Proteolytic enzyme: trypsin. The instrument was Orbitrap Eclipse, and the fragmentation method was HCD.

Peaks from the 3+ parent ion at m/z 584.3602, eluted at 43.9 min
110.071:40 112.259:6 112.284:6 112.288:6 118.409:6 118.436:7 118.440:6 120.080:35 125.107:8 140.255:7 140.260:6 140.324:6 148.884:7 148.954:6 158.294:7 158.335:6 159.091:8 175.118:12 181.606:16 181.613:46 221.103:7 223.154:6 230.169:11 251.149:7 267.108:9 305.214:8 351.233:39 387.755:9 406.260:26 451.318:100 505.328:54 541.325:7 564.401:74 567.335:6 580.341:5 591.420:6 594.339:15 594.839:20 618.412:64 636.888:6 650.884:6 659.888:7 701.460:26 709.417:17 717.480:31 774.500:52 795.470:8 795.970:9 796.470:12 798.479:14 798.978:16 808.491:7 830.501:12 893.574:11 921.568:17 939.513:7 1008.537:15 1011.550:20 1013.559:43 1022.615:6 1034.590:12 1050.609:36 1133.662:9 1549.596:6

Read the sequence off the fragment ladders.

Converting the precursor at m/z 584.3602 (3+) to neutral mass gives 1750.059 Da.

Start at 19.018 (water plus a proton) and follow the y series from the C-terminus:
y1 451.318: +432.300 = K(+304.21)
y2 564.401: +113.083 = L/I
y3 701.460: +137.059 = H
y4 830.501: +129.041 = E
y6 1034.590: +204.089 = possibly F + G
y7 1133.662: +99.072 = V
MH+ - last y ion: 617.40 = an unread stretch

Reading the b ions from the N-terminus, with a proton (1.007) as the start:
b1 406.260: +405.253 = T with the terminal +304.21
b2 505.328: +99.068 = V
b3 618.412: +113.084 = L/I
b4 717.480: +99.068 = V
b5 774.500: +57.020 = G
b6 921.568: +147.068 = F
b7 1050.609: +129.041 = E
Delta (MH+ - H2O - last b): 682.45 = an unread stretch

The match is (+304.21)-TVIVGFEHLK(+304.21) (calculated mass 1750.064 Da). The mass differences alone cannot distinguish L from I.

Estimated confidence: secure, 99%
Peak identities: imm(H) = 110.071; imm(F) = 120.080; internal-HL-CO = 223.154; internal-HL = 251.149; internal-EH = 267.108; tag ion = 305.214; y3++ = 351.233; b1 = 406.260; y1 = 451.318; b2 = 505.328; y2 = 564.401; y7++ = 567.335; b8++ = 594.339; b8++ iso1 = 594.839; b3 = 618.412; b9++ = 650.884; y3 = 701.460; b4 = 717.480; b5 = 774.500; y4 = 830.501; a6 = 893.574; b6 = 921.568; a7 = 1022.615; y6 = 1034.590; b7 = 1050.609; y7 = 1133.662